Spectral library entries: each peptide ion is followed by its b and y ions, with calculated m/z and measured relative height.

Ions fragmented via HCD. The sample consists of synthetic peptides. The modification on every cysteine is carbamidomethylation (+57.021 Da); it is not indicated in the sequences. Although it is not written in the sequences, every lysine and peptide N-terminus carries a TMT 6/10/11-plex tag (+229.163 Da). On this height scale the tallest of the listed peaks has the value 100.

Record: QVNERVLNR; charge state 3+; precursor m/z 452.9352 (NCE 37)
peak 175.119 74.0 y1
peak 289.162 21.0 y2
peak 329.211 27.0 y5(2+)
peak 358.229 100.0 b1
peak 393.733 7.0 y6(2+)
peak 402.246 63.0 y3
peak 428.746 58.0 b5(2+)
peak 450.754 7.0 y7(2+)
peak 457.297 56.0 b2
peak 478.280 21.0 b6(2+)
peak 500.288 22.0 y8(2+)
peak 501.314 80.0 y4
peak 534.822 20.0 b7(2+)
peak 571.340 46.0 b3
peak 591.843 51.0 b8(2+)
peak 657.415 1.0 y5
peak 700.383 30.0 b4
peak 955.552 2.0 b6
peak 999.569 3.0 y8

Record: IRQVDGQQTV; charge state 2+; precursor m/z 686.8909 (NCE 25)
peak 219.134 4.0 y2
peak 343.254 2.0 b1
peak 347.193 7.0 y3
peak 421.258 100.0 b5(2+)
peak 449.769 2.0 b6(2+)
peak 499.355 3.0 b2
peak 513.798 5.0 b7(2+)
peak 532.273 12.0 y5
peak 577.828 22.0 b8(2+)
peak 627.414 2.0 b3
peak 628.351 25.0 b9(2+)
peak 647.299 6.0 y6
peak 726.482 11.0 b4
peak 841.509 32.0 b5
peak 1026.589 3.0 b7
peak 1030.528 2.0 y9
peak 1154.648 4.0 b8

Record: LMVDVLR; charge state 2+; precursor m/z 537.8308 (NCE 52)
peak 175.119 100.0 y1
peak 288.203 11.0 y2
peak 343.254 58.0 b1
peak 387.271 41.0 y3
peak 474.295 46.0 b2
peak 502.298 3.0 y4
peak 573.363 12.0 b3
peak 601.367 1.0 y5
peak 688.390 63.0 b4
peak 732.407 2.0 y6

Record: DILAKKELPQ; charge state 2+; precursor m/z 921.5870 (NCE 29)
peak 147.076 3.0 y1
peak 244.129 15.0 y2
peak 345.197 13.0 b1
peak 357.213 2.0 y3
peak 458.281 4.0 b2
peak 500.334 1.0 b5(2+)
peak 571.365 6.0 b3
peak 600.889 2.0 y6(2+)
peak 636.408 2.0 y7(2+)
peak 642.402 4.0 b4
peak 678.963 9.0 b6(2+)
peak 692.950 3.0 y8(2+)
peak 743.484 55.0 b7(2+)
peak 749.492 27.0 y9(2+)
peak 800.026 100.0 b8(2+)
peak 843.514 8.0 y5
peak 848.552 4.0 b9(2+)
peak 999.660 3.0 b5
peak 1200.772 2.0 y6
peak 1271.809 3.0 y7
peak 1384.893 3.0 y8
peak 1485.961 2.0 b7
peak 1497.977 2.0 y9
peak 1599.045 4.0 b8

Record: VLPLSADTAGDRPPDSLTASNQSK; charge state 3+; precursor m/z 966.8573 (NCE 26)
peak 329.239 40.0 b1
peak 442.323 80.0 b2
peak 713.399 20.0 b12(2+)
peak 815.442 60.0 y13(2+)
peak 867.965 100.0 b15(2+)
peak 925.556 40.0 b7
peak 987.508 60.0 y17(2+)
peak 1164.642 40.0 y9
peak 1229.125 80.0 y22(2+)
peak 1285.667 20.0 y23(2+)

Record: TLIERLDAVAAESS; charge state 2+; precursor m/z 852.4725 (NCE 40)
peak 106.050 8.0 y1
peak 193.082 17.0 y2
peak 322.124 1.0 y3
peak 331.218 20.0 b1
peak 444.302 21.0 b2
peak 535.824 100.0 b7(2+)
peak 557.386 28.0 b3
peak 571.343 27.0 b8(2+)
peak 620.877 31.0 b9(2+)
peak 656.395 38.0 b10(2+)
peak 686.429 16.0 b4
peak 691.914 20.0 b11(2+)
peak 756.435 14.0 b12(2+)
peak 799.951 3.0 b13(2+)
peak 842.530 3.0 b5
peak 1018.516 4.0 y10
peak 1070.641 9.0 b7
peak 1141.678 4.0 b8
peak 1147.559 1.0 y11
peak 1240.746 3.0 b9
peak 1260.643 2.0 y12
peak 1311.783 3.0 b10
peak 1373.727 3.0 y13
peak 1382.820 2.0 b11

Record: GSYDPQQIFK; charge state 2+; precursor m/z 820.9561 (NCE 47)
peak 287.192 30.0 b1
peak 374.224 46.0 b2
peak 376.276 34.0 y1
peak 523.344 26.0 y2
peak 537.287 18.0 b3
peak 636.428 6.0 y3
peak 652.314 100.0 b4
peak 749.367 2.0 b5
peak 764.487 3.0 y4
peak 877.425 6.0 b6
peak 989.598 3.0 y6
peak 1005.484 2.0 b7

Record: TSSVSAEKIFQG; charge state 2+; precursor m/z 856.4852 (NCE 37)
peak 204.098 3.0 y2
peak 331.218 22.0 b1
peak 351.166 2.0 y3
peak 418.250 16.0 b2
peak 505.282 36.0 b3
peak 604.350 25.0 b4
peak 624.864 100.0 b8(2+)
peak 681.406 57.0 b9(2+)
peak 691.382 28.0 b5
peak 754.940 39.0 b10(2+)
peak 762.419 20.0 b6
peak 818.969 31.0 b11(2+)
peak 821.508 25.0 y5
peak 891.462 47.0 b7
peak 950.551 13.0 y6
peak 1021.588 12.0 y7
peak 1108.620 28.0 y8
peak 1207.688 17.0 y9
peak 1248.720 4.0 b8
peak 1294.720 8.0 y10
peak 1361.804 2.0 b9
peak 1381.752 14.0 y11

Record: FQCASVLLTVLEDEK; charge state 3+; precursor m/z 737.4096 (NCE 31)
peak 376.276 21.0 y1
peak 505.318 14.0 y2
peak 620.345 17.0 y3
peak 665.328 2.0 b3
peak 736.365 3.0 b4
peak 737.932 100.0 y11(2+)
peak 749.388 28.0 y4
peak 823.397 7.0 b5
peak 862.472 30.0 y5
peak 922.465 29.0 b6
peak 961.540 7.0 y6
peak 1035.549 15.0 b7
peak 1062.588 7.0 y7
peak 1148.634 4.0 b8
peak 1175.672 3.0 y8
peak 1249.681 2.0 b9

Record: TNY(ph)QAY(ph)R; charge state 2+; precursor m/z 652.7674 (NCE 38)
peak 175.119 100.0 y1
peak 331.218 14.0 b1
peak 418.149 16.0 y2
peak 445.261 8.0 b2
peak 617.244 8.0 y4
peak 688.290 16.0 b3
peak 816.349 17.0 b4
peak 887.386 21.0 b5
peak 974.317 10.0 y6
peak 1130.416 16.0 b6

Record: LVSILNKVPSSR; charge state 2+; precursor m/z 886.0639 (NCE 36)
peak 175.119 42.3 y1
peak 343.254 100.0 b1
peak 442.323 50.0 b2
peak 446.236 50.0 y4
peak 529.355 38.5 b3
peak 545.304 11.5 y5
peak 613.915 15.4 b7(2+)
peak 642.439 23.1 b4
peak 663.450 30.8 b8(2+)
peak 755.523 19.2 b5
peak 799.008 7.7 b11(2+)
peak 869.566 11.5 b6
peak 902.562 15.4 y6
peak 1016.605 19.2 y7
peak 1129.689 38.5 y8
peak 1226.824 26.9 b7
peak 1242.773 19.2 y9
peak 1325.892 23.1 b8
peak 1329.805 61.5 y10
peak 1428.874 46.1 y11

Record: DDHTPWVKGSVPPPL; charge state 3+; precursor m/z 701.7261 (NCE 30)
peak 132.102 4.0 y1
peak 229.155 25.0 y2
peak 326.207 51.0 y3
peak 345.197 13.0 b1
peak 349.669 4.0 b4(2+)
peak 423.260 100.0 y4
peak 460.224 17.0 b2
peak 491.235 3.0 b6(2+)
peak 597.283 6.0 b3
peak 698.331 13.0 b4
peak 719.398 7.0 b8(2+)
peak 747.909 5.0 b9(2+)
peak 791.425 48.0 b10(2+)
peak 840.959 91.0 b11(2+)
peak 879.991 4.0 y14(2+)
peak 889.486 8.0 b12(2+)

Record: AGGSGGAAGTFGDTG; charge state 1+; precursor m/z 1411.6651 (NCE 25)
peak 301.207 5.0 b1
peak 358.229 4.0 b2
peak 415.250 5.0 b3
peak 502.282 11.0 b4
peak 559.304 10.0 b5
peak 616.325 11.0 b6
peak 687.362 36.0 b7
peak 725.310 3.0 y8
peak 758.399 47.0 b8
peak 815.421 18.0 b9
peak 916.469 31.0 b10
peak 1063.537 33.0 b11
peak 1111.465 15.0 y14
peak 1120.558 13.0 b12
peak 1235.585 100.0 b13
peak 1336.633 21.0 b14